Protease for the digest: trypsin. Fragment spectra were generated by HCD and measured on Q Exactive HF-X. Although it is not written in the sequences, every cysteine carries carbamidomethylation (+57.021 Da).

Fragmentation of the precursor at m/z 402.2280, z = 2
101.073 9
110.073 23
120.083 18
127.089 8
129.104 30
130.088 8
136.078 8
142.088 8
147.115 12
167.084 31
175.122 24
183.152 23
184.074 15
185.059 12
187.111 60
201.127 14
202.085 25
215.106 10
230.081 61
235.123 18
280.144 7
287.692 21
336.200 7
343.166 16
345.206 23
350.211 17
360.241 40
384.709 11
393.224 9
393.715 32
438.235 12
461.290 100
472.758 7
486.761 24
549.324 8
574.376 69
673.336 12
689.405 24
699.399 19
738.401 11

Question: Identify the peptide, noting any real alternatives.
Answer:
1. NDLTGKR 0.95

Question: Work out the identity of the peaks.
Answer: [(175.122, "y1"), (360.241, "y3"), (461.290, "y4"), (574.376, "y5"), (287.692, "y5++"), (689.405, "y6"), (345.206, "y6++"), (230.081, "b2"), (343.166, "b3"), (336.200, "y6-H2O++"), (202.085, "a2"), (393.224, "precursor-H2O++"), (393.715, "precursor-NH3++")]

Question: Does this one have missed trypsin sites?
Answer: 1 found, after K6.